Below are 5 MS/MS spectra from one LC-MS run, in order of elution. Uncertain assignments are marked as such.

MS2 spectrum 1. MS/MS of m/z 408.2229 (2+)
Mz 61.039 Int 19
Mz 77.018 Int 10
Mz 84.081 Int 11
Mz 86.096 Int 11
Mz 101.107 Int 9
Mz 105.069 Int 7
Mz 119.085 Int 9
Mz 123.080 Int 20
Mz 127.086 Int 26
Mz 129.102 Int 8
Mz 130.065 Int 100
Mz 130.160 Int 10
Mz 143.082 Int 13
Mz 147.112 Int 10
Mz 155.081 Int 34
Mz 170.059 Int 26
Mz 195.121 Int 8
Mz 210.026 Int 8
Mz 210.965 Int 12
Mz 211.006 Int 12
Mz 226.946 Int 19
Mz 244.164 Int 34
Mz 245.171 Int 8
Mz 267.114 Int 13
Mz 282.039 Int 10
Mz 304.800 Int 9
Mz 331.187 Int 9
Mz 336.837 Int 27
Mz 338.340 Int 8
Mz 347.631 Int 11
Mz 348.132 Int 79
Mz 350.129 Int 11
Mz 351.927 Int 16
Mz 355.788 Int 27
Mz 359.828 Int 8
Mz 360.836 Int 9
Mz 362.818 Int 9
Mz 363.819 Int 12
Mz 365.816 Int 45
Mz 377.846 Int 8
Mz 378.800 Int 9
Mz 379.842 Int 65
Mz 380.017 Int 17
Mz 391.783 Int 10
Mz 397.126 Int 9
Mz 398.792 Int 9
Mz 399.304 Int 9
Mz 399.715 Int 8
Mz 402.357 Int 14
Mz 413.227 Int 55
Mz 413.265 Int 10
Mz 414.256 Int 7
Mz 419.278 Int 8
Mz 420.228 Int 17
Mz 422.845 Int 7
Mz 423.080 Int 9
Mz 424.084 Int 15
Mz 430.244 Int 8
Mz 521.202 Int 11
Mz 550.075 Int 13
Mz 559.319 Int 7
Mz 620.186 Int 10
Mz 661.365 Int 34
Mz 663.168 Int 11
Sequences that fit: unknown

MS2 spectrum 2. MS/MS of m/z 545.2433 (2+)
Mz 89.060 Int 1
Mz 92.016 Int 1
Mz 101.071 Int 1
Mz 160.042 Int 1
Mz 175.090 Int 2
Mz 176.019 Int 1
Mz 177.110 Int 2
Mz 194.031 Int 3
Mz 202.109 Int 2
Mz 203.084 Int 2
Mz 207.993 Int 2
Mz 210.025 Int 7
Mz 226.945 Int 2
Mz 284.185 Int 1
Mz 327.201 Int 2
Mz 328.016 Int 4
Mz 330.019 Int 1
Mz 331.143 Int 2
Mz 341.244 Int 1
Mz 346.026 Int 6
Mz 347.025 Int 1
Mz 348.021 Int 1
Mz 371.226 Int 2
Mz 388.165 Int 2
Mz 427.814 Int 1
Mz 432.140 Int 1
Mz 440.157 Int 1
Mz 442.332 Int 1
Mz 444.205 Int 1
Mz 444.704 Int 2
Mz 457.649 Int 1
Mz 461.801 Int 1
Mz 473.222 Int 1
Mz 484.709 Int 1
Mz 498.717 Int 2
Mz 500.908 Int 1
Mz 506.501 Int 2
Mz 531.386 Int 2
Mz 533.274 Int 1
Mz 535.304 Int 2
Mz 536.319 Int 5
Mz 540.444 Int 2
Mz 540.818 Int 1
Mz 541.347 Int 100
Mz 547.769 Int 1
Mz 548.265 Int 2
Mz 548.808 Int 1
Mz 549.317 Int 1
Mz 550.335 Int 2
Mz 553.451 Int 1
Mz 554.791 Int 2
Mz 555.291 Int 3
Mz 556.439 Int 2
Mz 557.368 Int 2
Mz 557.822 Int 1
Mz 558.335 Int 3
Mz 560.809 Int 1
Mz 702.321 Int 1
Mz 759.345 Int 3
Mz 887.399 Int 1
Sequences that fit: unidentified

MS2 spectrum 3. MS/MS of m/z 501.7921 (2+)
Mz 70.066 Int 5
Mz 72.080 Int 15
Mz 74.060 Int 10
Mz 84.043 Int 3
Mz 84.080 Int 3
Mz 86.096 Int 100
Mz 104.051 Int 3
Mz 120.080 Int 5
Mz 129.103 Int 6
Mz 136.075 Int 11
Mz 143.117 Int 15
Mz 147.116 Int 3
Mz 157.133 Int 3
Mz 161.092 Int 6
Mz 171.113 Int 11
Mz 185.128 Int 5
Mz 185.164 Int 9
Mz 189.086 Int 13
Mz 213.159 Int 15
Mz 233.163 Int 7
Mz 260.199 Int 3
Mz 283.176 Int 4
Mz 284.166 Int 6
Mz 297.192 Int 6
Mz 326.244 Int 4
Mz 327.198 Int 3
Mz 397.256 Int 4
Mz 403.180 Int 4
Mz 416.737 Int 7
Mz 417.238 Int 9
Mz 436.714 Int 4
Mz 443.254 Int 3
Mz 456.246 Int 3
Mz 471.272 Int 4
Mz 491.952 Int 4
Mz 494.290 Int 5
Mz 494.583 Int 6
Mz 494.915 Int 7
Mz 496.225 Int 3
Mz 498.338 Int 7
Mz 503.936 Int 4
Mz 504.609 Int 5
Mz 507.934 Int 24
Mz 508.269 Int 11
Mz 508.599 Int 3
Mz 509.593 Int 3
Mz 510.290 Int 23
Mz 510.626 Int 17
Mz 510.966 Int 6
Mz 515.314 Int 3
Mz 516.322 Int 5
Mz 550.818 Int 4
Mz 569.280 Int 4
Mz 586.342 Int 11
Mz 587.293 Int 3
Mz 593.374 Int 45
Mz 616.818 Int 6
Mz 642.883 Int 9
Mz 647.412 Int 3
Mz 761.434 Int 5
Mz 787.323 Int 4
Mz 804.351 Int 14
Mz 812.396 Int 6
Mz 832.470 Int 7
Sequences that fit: unassigned

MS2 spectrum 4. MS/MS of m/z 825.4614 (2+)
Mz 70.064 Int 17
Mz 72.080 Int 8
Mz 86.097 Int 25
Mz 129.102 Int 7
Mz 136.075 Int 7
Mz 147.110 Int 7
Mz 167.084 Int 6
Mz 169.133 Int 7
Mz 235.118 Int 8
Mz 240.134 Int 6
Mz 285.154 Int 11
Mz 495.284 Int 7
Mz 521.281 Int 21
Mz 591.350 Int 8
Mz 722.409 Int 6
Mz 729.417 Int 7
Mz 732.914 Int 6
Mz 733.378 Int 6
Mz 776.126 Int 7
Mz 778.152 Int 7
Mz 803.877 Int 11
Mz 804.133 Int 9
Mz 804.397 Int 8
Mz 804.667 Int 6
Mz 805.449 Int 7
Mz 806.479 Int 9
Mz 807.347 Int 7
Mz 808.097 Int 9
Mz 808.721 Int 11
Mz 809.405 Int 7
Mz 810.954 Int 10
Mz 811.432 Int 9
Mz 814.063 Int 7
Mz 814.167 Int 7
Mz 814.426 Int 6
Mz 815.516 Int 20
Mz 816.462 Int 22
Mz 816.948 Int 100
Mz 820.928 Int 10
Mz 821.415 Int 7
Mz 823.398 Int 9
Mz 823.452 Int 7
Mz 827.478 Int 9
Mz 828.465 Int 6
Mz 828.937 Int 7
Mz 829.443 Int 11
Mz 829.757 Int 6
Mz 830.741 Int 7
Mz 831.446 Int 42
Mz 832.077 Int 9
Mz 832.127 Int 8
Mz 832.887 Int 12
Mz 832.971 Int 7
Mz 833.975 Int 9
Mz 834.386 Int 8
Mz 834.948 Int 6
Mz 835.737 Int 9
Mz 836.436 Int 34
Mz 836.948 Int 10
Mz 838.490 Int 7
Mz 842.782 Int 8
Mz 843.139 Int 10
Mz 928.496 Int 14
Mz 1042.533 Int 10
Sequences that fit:
#1 QGPIVLNPWDQVKR [unlikely]
Ions assigned:
Mz 70.064 Int 17 [immonium P]
Mz 72.080 Int 8 [immonium V]
Mz 86.097 Int 25 [immonium L/I]
Mz 129.102 Int 7 [?]
Mz 136.075 Int 7 [?]
Mz 147.110 Int 7 [?]
Mz 167.084 Int 6 [?]
Mz 169.133 Int 7 [?]
Mz 235.118 Int 8 [?]
Mz 240.134 Int 6 [?]
Mz 285.154 Int 11 [?]
Mz 495.284 Int 7 [b5]
Mz 521.281 Int 21 [?]
Mz 591.350 Int 8 [b6-NH3]
Mz 722.409 Int 6 [b7]
Mz 729.417 Int 7 [?]
Mz 732.914 Int 6 [y12^2]
Mz 733.378 Int 6 [?]
Mz 776.126 Int 7 [?]
Mz 778.152 Int 7 [?]
Mz 803.877 Int 11 [?]
Mz 804.133 Int 9 [?]
Mz 804.397 Int 8 [?]
Mz 804.667 Int 6 [?]
Mz 805.449 Int 7 [?]
Mz 806.479 Int 9 [?]
Mz 807.347 Int 7 [?]
Mz 808.097 Int 9 [?]
Mz 808.721 Int 11 [?]
Mz 809.405 Int 7 [?]
Mz 810.954 Int 10 [?]
Mz 811.432 Int 9 [?]
Mz 814.063 Int 7 [?]
Mz 814.167 Int 7 [?]
Mz 814.426 Int 6 [y6-NH3]
Mz 815.516 Int 20 [?]
Mz 816.462 Int 22 [parent-H2O^2]
Mz 816.948 Int 100 [parent-NH3^2]
Mz 820.928 Int 10 [?]
Mz 821.415 Int 7 [?]
Mz 823.398 Int 9 [?]
Mz 823.452 Int 7 [?]
Mz 827.478 Int 9 [?]
Mz 828.465 Int 6 [?]
Mz 828.937 Int 7 [?]
Mz 829.443 Int 11 [?]
Mz 829.757 Int 6 [?]
Mz 830.741 Int 7 [?]
Mz 831.446 Int 42 [y6]
Mz 832.077 Int 9 [?]
Mz 832.127 Int 8 [?]
Mz 832.887 Int 12 [?]
Mz 832.971 Int 7 [?]
Mz 833.975 Int 9 [?]
Mz 834.386 Int 8 [?]
Mz 834.948 Int 6 [?]
Mz 835.737 Int 9 [?]
Mz 836.436 Int 34 [?]
Mz 836.948 Int 10 [?]
Mz 838.490 Int 7 [?]
Mz 842.782 Int 8 [?]
Mz 843.139 Int 10 [?]
Mz 928.496 Int 14 [y7]
Mz 1042.533 Int 10 [y8]

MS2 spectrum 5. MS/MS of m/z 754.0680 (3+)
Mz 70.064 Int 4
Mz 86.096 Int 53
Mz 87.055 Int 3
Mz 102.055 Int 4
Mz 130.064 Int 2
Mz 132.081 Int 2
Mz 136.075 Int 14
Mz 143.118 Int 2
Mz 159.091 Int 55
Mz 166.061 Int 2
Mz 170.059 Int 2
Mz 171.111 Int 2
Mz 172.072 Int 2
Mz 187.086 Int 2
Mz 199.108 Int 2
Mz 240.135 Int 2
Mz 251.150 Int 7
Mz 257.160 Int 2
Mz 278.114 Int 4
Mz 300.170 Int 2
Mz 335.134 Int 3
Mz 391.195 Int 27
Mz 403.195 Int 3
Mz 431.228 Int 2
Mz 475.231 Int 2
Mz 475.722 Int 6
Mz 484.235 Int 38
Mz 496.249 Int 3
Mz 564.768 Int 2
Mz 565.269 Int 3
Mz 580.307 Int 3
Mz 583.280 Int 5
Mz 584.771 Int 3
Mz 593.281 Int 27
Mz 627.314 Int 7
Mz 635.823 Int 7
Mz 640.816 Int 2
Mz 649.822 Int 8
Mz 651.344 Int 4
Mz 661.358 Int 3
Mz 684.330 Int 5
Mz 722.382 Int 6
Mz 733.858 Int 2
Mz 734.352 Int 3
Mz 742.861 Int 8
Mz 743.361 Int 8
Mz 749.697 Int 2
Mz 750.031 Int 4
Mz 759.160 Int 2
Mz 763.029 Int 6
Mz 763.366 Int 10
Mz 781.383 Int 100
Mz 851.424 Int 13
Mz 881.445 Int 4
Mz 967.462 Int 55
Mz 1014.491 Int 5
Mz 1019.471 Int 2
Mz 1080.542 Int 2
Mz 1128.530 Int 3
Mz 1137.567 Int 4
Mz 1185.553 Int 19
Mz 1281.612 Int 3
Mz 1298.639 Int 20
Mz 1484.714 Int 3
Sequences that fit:
#1 QKNPVLQQVAC(+57.02)LGYSSVVNR [unlikely]
Ions assigned:
Mz 70.064 Int 4 [immonium P]
Mz 86.096 Int 53 [immonium L/I]
Mz 87.055 Int 3 [immonium N]
Mz 102.055 Int 4 [?]
Mz 130.064 Int 2 [?]
Mz 132.081 Int 2 [?]
Mz 136.075 Int 14 [immonium Y]
Mz 143.118 Int 2 [?]
Mz 159.091 Int 55 [?]
Mz 166.061 Int 2 [?]
Mz 170.059 Int 2 [?]
Mz 171.111 Int 2 [?]
Mz 172.072 Int 2 [?]
Mz 187.086 Int 2 [?]
Mz 199.108 Int 2 [?]
Mz 240.135 Int 2 [b2-NH3]
Mz 251.150 Int 7 [?]
Mz 257.160 Int 2 [b2]
Mz 278.114 Int 4 [?]
Mz 300.170 Int 2 [?]
Mz 335.134 Int 3 [?]
Mz 391.195 Int 27 [?]
Mz 403.195 Int 3 [?]
Mz 431.228 Int 2 [?]
Mz 475.231 Int 2 [?]
Mz 475.722 Int 6 [?]
Mz 484.235 Int 38 [?]
Mz 496.249 Int 3 [?]
Mz 564.768 Int 2 [?]
Mz 565.269 Int 3 [?]
Mz 580.307 Int 3 [?]
Mz 583.280 Int 5 [?]
Mz 584.771 Int 3 [?]
Mz 593.281 Int 27 [?]
Mz 627.314 Int 7 [?]
Mz 635.823 Int 7 [?]
Mz 640.816 Int 2 [?]
Mz 649.822 Int 8 [?]
Mz 651.344 Int 4 [?]
Mz 661.358 Int 3 [y6]
Mz 684.330 Int 5 [?]
Mz 722.382 Int 6 [?]
Mz 733.858 Int 2 [?]
Mz 734.352 Int 3 [?]
Mz 742.861 Int 8 [?]
Mz 743.361 Int 8 [?]
Mz 749.697 Int 2 [?]
Mz 750.031 Int 4 [?]
Mz 759.160 Int 2 [?]
Mz 763.029 Int 6 [?]
Mz 763.366 Int 10 [?]
Mz 781.383 Int 100 [?]
Mz 851.424 Int 13 [?]
Mz 881.445 Int 4 [y8]
Mz 967.462 Int 55 [?]
Mz 1014.491 Int 5 [?]
Mz 1019.471 Int 2 [?]
Mz 1080.542 Int 2 [?]
Mz 1128.530 Int 3 [?]
Mz 1137.567 Int 4 [?]
Mz 1185.553 Int 19 [?]
Mz 1281.612 Int 3 [?]
Mz 1298.639 Int 20 [?]
Mz 1484.714 Int 3 [?]

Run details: Peptides were generated by digestion with trypsin. Acquired with CID fragmentation.